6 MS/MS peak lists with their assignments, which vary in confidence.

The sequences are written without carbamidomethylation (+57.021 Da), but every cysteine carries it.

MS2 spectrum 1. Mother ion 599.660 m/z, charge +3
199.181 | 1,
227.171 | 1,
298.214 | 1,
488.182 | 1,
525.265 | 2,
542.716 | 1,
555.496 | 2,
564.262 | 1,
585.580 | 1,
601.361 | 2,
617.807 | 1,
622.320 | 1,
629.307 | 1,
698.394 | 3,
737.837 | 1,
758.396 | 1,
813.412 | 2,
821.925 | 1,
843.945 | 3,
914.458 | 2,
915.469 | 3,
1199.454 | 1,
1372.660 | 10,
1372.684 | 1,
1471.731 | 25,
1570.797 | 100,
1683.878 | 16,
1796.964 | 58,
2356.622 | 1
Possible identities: {"LLVVDK[+86.0368]ETDEFFKK": "85%", "anything else": "15%"}
Assignments: 199.181: a2, 813.412: y6, 914.458: y7, 1372.660: y10, 1471.731: y11, 1570.797: y12, 1683.878: y13, 1796.964: parent

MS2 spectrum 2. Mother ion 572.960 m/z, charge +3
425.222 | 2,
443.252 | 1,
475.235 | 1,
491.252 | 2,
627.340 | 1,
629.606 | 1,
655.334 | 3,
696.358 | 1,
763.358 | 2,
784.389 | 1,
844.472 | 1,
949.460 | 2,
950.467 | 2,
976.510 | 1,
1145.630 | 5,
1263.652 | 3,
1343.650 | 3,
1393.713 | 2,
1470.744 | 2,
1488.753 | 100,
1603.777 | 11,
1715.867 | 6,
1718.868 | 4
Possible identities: {"IDPEK[+72.0211]LSVNSHFMK": "90%"}
Assignments: 425.222: y3, 443.252: internal EK[+72.0211]L, 475.235: y8^2, 627.340: a5, 655.334: b5, 696.358: y11^2, 763.358: y6, 949.460: y8, 1470.744: y12-H2O, 1488.753: y12, 1603.777: y13

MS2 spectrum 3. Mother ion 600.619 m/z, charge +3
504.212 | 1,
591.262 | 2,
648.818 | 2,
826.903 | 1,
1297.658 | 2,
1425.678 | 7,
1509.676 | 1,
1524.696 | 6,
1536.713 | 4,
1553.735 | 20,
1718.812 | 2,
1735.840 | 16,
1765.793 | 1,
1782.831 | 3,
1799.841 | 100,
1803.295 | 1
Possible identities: {"M[+15.9949]VQEAEKYK[+86.0368]AEDEK": "20%", "M[+15.9949]VQEAEK[+86.0368]YKAEDEK": "20%", "anything else": "60%"}
Positional isomers that this scan does not fully resolve.
Assignments (top candidate): 504.212: b4, 591.262: y5, 648.818: y10^2, 826.903: y13^2, 1425.678: y11, 1524.696: b12, 1536.713: y12-NH3, 1553.735: y12, 1799.841: parent

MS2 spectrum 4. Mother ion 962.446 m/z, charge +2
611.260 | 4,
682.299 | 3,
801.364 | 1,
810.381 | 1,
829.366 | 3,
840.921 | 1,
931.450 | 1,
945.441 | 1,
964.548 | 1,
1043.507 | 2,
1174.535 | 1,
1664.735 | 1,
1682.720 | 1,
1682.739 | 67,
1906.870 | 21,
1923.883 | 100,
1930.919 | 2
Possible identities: {"QIPYTM[+15.9949]MK[+86.0368]FACFER": "40%", "anything else": "60%"}
Assignments: 611.260: y4, 682.299: y5, 829.366: y6, 1043.507: y7, 1174.535: y8, 1664.735: y12-H2O, 1682.739: y12, 1923.883: parent

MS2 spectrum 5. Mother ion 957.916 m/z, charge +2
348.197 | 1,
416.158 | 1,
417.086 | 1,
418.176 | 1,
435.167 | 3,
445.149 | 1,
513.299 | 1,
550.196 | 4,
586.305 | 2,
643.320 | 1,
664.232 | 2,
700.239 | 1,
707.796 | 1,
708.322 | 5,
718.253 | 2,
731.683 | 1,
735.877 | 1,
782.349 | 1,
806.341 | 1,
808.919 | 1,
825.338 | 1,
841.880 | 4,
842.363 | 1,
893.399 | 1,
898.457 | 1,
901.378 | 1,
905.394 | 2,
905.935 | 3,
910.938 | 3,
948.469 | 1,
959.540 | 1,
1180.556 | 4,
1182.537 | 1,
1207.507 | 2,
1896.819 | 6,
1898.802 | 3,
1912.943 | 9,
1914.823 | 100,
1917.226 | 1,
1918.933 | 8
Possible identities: {"MTAMDNASK[+72.0211]NASDMIDK": "40%", "anything else": "60%"}
Assignments: 435.167: b4, 550.196: b5, 664.232: b6, 708.322: y6, 718.253: b7-NH3, 806.341: y14^2, 841.880: y15^2, 893.399: y8, 1180.556: y10, 1207.507: b11, 1914.823: parent

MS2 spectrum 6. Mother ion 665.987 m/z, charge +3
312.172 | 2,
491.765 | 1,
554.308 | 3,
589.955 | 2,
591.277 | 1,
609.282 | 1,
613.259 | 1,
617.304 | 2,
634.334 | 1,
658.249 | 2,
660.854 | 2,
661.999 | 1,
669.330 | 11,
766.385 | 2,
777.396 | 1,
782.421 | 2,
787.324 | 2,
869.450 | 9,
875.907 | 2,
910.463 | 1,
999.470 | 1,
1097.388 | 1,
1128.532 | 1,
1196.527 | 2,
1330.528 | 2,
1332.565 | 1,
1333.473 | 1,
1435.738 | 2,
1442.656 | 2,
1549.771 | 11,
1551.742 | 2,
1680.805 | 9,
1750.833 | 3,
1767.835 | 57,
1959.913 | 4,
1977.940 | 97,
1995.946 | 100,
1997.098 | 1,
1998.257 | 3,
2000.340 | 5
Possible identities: {"EVSMDDHK[+72.0211]LSLDELHR": "85%", "anything else": "15%"}
Assignments: 312.172: y2, 491.765: y8^2, 554.308: y4, 589.955: y14^3, 669.330: y5, 766.385: y12-H2O^2, 782.421: y6, 869.450: y7, 875.907: y14-NH3^2, 1196.527: b10-H2O, 1442.656: b12, 1549.771: y12, 1680.805: y13, 1750.833: y14-NH3, 1767.835: y14, 1995.946: parent

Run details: The material is from Mus musculus. Digestion: trypsin. The instrument was timsTOF Pro. Fragment m/z values are singly charged equivalents where a charge could be assigned, and as recorded otherwise.